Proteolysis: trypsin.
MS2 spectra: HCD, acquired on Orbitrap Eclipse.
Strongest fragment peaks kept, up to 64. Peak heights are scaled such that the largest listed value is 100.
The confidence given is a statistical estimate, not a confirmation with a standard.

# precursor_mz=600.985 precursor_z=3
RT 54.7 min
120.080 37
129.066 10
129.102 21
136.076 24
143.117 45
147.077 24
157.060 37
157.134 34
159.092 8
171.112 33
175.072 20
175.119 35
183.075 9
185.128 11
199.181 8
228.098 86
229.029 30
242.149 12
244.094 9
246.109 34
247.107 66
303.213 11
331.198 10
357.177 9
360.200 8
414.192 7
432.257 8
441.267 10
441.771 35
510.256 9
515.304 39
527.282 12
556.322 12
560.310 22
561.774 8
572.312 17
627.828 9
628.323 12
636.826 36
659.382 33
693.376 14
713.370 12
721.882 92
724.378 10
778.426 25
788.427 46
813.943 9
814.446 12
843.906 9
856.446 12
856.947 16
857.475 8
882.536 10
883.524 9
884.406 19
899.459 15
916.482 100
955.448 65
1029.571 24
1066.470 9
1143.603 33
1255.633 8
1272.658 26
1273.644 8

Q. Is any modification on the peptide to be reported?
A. None.

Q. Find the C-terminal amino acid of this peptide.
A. Arginine [R].

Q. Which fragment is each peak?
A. 175.119 y1, 303.213 y2, 432.257 y3, 560.310 y4, 659.382 y5, 788.427 y6, 916.482 y7, 1029.571 y8, 1143.603 y9, 572.312 y9^2, 1272.658 y10, 636.826 y10^2, 693.376 y11^2, 721.882 y12^2, 778.426 y13^2, 813.943 y14^2, 857.475 y15^2, 175.072 b2, 246.109 b3, 899.459 y7-NH3, 1255.633 y10-NH3, 627.828 y10-H2O^2, 628.323 y10-NH3^2, 713.370 y12-NH3^2, 157.060 b2-H2O, 228.098 b3-H2O, 147.077 a2, 143.117 internal IG-CO, 157.134 internal AI-CO, 171.112 internal IG, 185.128 internal AI, 242.149 internal IQ, 244.094 internal EN, 357.177 internal IEN, 814.446 y14^2 iso1

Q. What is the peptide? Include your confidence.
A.
  SSAIGIENIQEVQEKR - 99%

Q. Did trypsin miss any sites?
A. 1 altogether: after K15.

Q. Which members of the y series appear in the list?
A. y1, y2, y3, y4, y5, y6, y7, y8, y9, y10, y11, y12, y13, y14 and y15.

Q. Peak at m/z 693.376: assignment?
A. The ion y11^2 gives the peak at m/z 693.376; it corresponds to the last 11 residues (IENIQEVQEKR), charge 2+.

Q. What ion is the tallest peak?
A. m/z 916.482: y7, the last 7 residues (QEVQEKR), charge 1+.